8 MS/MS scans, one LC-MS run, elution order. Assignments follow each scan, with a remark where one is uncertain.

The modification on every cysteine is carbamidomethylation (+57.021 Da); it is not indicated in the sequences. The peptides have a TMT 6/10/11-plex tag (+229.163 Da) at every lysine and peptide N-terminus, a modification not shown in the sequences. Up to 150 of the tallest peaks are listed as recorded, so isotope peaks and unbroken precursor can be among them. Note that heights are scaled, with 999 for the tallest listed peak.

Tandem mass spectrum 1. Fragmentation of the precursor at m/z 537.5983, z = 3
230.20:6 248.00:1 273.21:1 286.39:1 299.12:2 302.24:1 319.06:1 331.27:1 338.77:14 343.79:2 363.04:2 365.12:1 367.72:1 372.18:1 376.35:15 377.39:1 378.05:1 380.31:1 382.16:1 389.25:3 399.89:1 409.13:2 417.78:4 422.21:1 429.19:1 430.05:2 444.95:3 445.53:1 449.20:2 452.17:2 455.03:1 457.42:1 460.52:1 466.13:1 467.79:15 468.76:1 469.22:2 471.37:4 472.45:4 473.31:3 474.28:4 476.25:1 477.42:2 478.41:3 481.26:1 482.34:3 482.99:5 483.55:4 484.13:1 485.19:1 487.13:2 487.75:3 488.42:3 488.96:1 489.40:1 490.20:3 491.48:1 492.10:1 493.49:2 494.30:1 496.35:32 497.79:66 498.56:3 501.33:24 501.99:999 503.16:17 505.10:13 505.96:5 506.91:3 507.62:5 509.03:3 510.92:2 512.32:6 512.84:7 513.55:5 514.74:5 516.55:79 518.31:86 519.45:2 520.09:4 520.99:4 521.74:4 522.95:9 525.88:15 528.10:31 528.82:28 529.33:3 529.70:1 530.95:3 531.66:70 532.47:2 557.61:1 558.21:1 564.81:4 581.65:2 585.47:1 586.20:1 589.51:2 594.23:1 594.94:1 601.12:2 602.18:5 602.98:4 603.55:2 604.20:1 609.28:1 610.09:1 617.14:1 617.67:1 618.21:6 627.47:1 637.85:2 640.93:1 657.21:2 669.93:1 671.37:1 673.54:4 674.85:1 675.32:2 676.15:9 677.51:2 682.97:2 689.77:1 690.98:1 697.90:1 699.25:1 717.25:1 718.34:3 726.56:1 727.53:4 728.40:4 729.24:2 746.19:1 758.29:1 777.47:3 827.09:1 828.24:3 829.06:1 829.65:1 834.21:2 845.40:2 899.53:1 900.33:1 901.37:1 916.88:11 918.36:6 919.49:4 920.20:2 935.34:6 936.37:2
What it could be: {"CP(ox)NCGTHYK": 0.40}
Fragment assignments:
497.79 y6^2
531.66 prec-H2O^3

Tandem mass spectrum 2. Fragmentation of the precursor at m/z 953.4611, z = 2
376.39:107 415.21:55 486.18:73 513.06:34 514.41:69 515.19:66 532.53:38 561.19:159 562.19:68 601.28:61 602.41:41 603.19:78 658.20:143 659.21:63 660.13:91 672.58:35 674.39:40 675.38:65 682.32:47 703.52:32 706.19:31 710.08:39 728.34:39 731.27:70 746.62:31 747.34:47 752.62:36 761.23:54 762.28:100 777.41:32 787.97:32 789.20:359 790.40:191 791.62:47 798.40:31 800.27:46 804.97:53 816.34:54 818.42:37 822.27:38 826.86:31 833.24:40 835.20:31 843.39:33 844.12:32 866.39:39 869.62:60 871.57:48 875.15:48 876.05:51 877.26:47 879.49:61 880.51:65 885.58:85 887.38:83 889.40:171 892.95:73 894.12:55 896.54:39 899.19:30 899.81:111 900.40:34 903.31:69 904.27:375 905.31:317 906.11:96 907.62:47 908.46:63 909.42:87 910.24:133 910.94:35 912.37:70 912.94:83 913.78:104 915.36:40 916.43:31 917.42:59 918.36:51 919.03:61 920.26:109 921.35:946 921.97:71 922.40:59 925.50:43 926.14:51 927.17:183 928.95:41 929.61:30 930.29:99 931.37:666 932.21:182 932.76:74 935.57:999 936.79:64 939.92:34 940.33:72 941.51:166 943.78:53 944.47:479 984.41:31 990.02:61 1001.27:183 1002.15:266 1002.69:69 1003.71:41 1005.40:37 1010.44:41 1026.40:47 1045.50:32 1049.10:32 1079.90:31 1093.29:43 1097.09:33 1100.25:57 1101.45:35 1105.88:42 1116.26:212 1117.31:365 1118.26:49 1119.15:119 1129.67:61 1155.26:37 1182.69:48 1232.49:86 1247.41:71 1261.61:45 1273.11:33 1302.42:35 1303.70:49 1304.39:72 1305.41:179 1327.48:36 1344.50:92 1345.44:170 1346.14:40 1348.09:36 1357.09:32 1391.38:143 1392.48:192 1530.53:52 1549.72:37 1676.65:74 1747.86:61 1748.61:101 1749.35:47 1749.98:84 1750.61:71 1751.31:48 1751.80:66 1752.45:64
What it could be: {"AGGVSGMPDVCSQTGPR picked at isotope +1": 0.65}
Fragment assignments:
415.21 b3
486.18 a4
601.28 b5
658.20 b6
659.21 b6 iso1
761.23 a7
789.20 b7
790.40 b7 iso1
904.27 y8
1001.27 b9
1002.15 y9-NH3
1116.26 y10
1247.41 y11
1304.39 y12
1391.38 y13

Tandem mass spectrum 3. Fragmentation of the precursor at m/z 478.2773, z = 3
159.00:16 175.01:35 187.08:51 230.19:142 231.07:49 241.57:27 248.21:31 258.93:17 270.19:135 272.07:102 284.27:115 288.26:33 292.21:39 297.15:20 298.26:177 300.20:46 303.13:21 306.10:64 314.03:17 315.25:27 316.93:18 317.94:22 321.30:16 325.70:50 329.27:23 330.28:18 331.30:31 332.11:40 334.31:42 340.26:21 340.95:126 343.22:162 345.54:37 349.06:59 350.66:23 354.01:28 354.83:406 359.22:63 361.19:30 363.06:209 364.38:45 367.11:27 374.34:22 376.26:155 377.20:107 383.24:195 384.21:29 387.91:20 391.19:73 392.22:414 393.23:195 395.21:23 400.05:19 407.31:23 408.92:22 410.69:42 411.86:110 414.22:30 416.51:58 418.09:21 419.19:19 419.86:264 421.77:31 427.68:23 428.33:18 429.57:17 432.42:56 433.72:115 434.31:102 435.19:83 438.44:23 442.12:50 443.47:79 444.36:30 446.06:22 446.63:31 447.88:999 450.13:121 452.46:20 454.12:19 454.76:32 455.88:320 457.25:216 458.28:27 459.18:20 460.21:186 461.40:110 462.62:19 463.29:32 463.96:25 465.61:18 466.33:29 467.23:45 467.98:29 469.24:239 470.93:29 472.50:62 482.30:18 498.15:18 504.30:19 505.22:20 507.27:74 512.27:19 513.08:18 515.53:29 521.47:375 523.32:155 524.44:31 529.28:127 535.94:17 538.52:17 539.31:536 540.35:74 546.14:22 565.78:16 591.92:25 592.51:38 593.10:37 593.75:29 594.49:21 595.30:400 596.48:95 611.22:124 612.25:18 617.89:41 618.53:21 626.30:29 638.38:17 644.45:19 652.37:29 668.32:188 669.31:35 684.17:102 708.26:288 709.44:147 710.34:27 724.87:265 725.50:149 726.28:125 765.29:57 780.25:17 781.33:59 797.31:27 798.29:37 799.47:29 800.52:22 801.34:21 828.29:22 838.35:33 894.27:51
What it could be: no confident match

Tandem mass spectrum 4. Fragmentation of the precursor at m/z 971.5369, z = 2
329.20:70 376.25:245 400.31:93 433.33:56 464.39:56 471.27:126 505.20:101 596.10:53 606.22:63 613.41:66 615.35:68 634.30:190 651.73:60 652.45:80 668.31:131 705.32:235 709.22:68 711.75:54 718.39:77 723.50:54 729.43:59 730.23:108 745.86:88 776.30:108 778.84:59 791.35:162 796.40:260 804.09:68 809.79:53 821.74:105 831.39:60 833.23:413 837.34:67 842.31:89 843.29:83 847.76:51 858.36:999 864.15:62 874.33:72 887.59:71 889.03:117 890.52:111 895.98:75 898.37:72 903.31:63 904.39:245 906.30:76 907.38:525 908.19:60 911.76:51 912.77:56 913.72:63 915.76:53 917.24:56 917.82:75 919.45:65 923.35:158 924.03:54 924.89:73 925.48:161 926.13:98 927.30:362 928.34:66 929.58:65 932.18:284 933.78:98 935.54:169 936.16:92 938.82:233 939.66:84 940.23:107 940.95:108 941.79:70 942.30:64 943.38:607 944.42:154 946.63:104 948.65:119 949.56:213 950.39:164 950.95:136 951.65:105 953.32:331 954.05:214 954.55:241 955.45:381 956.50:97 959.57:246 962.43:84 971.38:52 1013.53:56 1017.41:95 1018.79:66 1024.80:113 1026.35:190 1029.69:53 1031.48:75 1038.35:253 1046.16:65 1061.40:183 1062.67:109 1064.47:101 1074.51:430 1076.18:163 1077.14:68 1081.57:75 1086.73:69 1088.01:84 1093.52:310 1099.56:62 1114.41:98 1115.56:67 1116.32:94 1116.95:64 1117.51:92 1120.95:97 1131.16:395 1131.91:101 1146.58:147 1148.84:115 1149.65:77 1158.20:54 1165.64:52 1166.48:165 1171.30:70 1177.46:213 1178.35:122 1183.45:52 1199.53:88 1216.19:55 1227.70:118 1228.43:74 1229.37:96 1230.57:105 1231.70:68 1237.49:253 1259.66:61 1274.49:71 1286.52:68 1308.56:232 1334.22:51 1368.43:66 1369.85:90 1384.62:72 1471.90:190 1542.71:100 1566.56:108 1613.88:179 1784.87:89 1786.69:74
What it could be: {"VAAYAAQLEQYQ(deam)K": 0.99}
Fragment assignments:
329.20 b1
376.25 y1
400.31 b2
471.27 b3
505.20 y2
606.22 a4
634.30 b4
668.31 y3
705.32 b5
776.30 b6
796.40 y4
904.39 b7
907.38 y5-H2O
908.19 y5-H2O iso1
925.48 y5
962.43 prec-H2O^2
1017.41 b8
1038.35 y6
1146.58 b9
1166.48 y7
1237.49 y8
1274.49 b10
1308.56 y9
1471.90 y10
1542.71 y11
1566.56 b12
1613.88 y12

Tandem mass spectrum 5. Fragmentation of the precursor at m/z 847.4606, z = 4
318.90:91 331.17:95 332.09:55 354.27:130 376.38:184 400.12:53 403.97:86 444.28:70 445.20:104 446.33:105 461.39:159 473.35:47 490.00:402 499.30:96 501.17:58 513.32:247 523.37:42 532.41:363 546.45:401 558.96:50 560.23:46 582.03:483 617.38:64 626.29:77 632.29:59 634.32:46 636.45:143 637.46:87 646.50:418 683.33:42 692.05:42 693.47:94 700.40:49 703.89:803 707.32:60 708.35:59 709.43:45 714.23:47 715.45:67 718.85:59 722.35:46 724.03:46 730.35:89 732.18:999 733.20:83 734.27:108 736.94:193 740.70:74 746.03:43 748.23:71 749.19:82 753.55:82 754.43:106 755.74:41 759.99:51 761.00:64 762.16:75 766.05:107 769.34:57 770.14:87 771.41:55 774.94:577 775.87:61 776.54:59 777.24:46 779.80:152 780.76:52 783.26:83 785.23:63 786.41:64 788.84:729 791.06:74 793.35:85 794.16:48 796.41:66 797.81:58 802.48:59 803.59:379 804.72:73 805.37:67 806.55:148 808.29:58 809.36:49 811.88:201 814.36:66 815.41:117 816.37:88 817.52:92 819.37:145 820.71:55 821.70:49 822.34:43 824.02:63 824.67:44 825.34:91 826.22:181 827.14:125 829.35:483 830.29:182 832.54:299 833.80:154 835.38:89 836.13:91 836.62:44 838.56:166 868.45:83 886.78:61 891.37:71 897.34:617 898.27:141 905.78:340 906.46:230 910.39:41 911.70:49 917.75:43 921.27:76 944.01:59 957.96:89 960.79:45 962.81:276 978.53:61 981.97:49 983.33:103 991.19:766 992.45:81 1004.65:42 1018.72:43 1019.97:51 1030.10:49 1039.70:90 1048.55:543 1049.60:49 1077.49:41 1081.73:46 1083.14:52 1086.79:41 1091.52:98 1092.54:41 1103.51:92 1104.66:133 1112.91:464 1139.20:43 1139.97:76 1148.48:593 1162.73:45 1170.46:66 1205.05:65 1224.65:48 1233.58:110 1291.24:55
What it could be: {"AVVHAVDGIAEN(deam)GIQPLSSSEVDELIHK": 0.98}
Fragment assignments:
318.90 b4^2
354.27 b5^2
376.38 y1
403.97 b6^2
461.39 b7^2
490.00 b8^2
499.30 b3
513.32 y2
546.45 b9^2
582.03 b10^2
636.45 b4
646.50 b11^2
703.89 b12^2
788.84 b14^2
806.55 b6
868.45 y5
905.78 y14^2
962.81 y15^2
978.53 b8
991.19 y16^2
1048.55 y17^2
1091.52 b9
1092.54 b9 iso1
1112.91 y18^2
1148.48 y19^2
1162.73 b10
1233.58 y21^2

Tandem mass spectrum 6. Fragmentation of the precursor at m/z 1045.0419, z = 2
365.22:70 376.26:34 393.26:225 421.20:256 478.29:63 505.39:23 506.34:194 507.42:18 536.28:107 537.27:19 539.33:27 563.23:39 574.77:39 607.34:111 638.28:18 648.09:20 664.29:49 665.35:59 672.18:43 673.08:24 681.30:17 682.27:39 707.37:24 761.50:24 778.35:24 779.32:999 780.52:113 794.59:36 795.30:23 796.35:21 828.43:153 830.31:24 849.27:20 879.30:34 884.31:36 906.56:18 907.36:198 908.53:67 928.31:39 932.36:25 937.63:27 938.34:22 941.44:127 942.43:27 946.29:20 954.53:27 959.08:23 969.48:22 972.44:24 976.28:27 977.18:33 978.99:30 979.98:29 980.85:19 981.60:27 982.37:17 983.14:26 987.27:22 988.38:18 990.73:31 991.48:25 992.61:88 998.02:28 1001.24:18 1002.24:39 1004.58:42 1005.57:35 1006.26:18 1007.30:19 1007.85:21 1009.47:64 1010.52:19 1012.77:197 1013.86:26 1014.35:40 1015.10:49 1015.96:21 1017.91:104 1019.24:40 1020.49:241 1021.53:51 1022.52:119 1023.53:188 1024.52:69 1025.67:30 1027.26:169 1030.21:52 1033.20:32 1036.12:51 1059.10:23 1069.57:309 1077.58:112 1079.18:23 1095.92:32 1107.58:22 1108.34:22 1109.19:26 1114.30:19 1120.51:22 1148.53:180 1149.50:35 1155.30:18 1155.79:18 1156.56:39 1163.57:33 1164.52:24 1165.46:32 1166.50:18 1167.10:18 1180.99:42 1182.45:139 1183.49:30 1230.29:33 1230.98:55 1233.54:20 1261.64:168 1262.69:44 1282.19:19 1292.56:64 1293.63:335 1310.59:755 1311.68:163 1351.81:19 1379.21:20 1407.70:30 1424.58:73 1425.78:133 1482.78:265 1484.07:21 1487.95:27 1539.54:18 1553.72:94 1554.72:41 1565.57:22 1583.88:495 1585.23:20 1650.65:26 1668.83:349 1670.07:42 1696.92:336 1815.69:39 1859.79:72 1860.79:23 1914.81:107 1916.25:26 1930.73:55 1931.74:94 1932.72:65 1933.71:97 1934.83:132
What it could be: {"YITGDQLGALYQ(deam)DFVR": 0.99}
Fragment assignments:
365.22 a1
393.26 b1
421.20 y3
478.29 a2
506.34 b2
507.42 b2 iso1
536.28 y4
537.27 y4 iso1
607.34 b3
664.29 b4
665.35 y5
761.50 b5-H2O
779.32 b5
780.52 b5 iso1
828.43 y6
907.36 b6
908.53 b6 iso1
941.44 y7
942.43 y7 iso1
992.61 a7
1012.77 y8
1013.86 y8 iso1
1020.49 b7
1021.53 b7 iso1
1069.57 y9
1077.58 b8
1148.53 b9
1149.50 b9 iso1
1182.45 y10
1183.49 y10 iso1
1261.64 b10
1262.69 b10 iso1
1292.56 y11-H2O
1293.63 y11-NH3
1310.59 y11
1311.68 y11 iso1
1425.78 y12
1482.78 y13
1553.72 b12
1554.72 b12 iso1
1583.88 y14
1668.83 b13
1696.92 y15
1914.81 b15

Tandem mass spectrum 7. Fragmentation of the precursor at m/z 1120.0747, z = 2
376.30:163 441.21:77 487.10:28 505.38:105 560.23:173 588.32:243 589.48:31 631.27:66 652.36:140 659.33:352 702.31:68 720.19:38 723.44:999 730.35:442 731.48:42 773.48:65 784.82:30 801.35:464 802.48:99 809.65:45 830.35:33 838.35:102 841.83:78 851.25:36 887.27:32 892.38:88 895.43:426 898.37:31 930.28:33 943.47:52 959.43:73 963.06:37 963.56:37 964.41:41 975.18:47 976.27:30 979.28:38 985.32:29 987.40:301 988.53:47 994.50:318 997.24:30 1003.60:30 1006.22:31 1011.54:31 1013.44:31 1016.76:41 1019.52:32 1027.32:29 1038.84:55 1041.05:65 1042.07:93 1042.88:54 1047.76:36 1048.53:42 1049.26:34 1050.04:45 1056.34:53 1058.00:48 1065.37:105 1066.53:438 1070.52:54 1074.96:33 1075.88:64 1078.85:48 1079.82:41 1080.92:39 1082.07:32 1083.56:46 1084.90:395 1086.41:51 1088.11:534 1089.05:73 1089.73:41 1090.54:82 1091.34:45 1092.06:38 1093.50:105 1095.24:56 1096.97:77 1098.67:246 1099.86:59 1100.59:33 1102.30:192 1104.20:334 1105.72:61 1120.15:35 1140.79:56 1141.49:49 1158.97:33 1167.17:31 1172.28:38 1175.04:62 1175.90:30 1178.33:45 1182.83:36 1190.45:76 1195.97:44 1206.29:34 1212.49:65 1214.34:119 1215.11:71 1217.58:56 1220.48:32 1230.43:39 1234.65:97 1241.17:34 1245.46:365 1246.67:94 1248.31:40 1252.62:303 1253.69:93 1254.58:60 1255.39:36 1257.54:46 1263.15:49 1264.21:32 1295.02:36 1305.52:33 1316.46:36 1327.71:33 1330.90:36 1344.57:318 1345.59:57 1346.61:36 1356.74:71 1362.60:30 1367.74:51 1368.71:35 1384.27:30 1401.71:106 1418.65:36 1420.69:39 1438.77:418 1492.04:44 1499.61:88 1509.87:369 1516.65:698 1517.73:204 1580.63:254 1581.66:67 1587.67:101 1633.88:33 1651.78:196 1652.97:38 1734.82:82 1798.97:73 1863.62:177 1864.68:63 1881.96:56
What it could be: {"PNFAAAWEEVGDAFEK": 0.99}
Fragment assignments:
376.30 y1
441.21 b2
505.38 y2
560.23 a3
588.32 b3
589.48 b3 iso1
631.27 a4
652.36 y3
659.33 b4
702.31 a5
723.44 y4
730.35 b5
731.48 b5 iso1
773.48 a6
801.35 b6
802.48 b6 iso1
838.35 y5
895.43 y6
959.43 a7
987.40 b7
988.53 b7 iso1
994.50 y7
1098.67 b8-H2O
1099.86 b8-H2O iso1
1234.65 y9-H2O
1245.46 b9
1252.62 y9
1253.69 y9 iso1
1327.71 b10-NH3
1344.57 b10
1345.59 b10 iso1
1401.71 b11
1420.69 y10-H2O
1438.77 y10
1499.61 b12-NH3
1509.87 y11
1516.65 b12
1517.73 b12 iso1
1580.63 y12
1581.66 y12 iso1
1587.67 b13
1651.78 y13
1652.97 y13 iso1
1734.82 b14
1798.97 y14
1863.62 b15
1864.68 b15 iso1

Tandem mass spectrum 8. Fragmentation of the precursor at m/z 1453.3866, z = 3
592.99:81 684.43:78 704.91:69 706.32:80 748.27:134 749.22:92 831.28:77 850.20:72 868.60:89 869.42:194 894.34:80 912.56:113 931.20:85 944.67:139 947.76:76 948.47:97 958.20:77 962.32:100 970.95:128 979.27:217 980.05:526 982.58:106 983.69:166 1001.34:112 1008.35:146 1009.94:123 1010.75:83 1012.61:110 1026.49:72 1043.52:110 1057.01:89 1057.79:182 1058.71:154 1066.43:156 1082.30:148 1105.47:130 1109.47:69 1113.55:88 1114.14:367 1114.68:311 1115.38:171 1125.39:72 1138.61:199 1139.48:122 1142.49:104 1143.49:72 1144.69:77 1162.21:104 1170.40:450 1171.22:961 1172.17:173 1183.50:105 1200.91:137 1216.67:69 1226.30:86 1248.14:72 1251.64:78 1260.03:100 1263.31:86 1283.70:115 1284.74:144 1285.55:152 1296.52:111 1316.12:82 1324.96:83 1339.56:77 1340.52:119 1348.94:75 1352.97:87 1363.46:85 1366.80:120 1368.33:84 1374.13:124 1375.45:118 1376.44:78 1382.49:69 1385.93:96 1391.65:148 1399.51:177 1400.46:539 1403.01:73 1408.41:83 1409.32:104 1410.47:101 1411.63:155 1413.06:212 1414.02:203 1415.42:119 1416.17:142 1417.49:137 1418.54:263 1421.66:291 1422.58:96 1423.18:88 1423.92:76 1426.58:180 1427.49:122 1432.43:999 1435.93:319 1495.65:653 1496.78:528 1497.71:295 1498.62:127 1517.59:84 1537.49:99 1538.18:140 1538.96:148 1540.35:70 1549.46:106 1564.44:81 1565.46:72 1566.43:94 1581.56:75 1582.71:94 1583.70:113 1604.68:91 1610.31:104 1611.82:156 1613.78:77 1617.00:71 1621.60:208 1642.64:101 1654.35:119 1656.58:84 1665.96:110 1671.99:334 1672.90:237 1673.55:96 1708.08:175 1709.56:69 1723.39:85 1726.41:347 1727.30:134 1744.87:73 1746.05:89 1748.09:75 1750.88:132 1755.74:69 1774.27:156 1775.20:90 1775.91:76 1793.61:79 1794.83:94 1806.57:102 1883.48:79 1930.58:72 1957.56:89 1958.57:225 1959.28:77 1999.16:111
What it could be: {"NMQEPIALHEM(ox)DTSN(deam)GVLLPFYDPDTSIIYLCGK picked at isotope +1": 0.35}
Fragment assignments:
706.32 y4
869.42 y5
982.58 y6
1057.79 b17^2
1114.14 b18^2
1170.40 b19^2
1200.91 y19^2
1283.70 y9
1374.13 b22^2
1495.65 y11
1496.78 y11 iso1
1744.87 b29^2

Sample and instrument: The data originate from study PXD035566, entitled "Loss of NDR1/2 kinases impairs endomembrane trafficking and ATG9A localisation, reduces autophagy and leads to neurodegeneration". Sampled organism(s): Mus musculus. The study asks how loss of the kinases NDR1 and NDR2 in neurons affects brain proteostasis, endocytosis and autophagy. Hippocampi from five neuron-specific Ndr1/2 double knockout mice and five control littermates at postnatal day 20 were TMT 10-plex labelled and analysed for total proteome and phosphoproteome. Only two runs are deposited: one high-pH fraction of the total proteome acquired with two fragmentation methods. Sample details: strain: C57BL/6J background; material: hippocampus; time: postnatal day 20; extract: total proteome (phospho-enrichment flow-through), high-pH reversed-phase fraction; tmt mix: 5 control and 5 Ndr1/2 double knockout hippocampi; fraction: high-pH fraction 4. The protease used was trypsin. MS instrument: Orbitrap Eclipse | fragmentation: CID. Fragment tolerance: 0.5 m/z.